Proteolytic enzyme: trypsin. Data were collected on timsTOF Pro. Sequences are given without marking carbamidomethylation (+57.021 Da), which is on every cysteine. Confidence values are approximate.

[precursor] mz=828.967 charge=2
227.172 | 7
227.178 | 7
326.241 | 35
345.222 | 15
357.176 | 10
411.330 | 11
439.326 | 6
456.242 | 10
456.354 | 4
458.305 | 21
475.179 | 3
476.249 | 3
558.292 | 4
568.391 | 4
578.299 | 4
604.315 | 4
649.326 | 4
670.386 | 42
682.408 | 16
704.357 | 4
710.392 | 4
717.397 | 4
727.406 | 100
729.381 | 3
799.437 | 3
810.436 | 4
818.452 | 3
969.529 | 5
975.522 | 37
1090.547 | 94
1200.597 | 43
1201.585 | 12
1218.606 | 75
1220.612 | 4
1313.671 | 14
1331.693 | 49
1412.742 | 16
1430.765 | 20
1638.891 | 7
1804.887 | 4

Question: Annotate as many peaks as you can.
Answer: y3 (345.222) | y4 (458.305) | y6 (670.386) | y7 (727.406) | y9 (975.522) | y10 (1090.547) | y11 (1218.606) | y12 (1331.693) | y13 (1430.765) | b2 (227.178) | b3 (326.241) | b4 (439.326) | b6 (682.408) | y7-NH3 (710.392) | y8-H2O (810.436) | y11-H2O (1200.597) | y11-NH3 (1201.585) | y12-H2O (1313.671) | y13-H2O (1412.742) | b9-H2O (969.529) | a4 (411.330) | int(LQD) (357.176) | int(VLQD) (456.242)

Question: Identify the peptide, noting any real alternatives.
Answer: LIVLQDFTGPDLGIR (confidence 0.99)

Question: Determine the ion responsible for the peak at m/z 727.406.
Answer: The m/z 727.406 peak is y7, meaning the last 7 residues (GPDLGIR), charge 1+.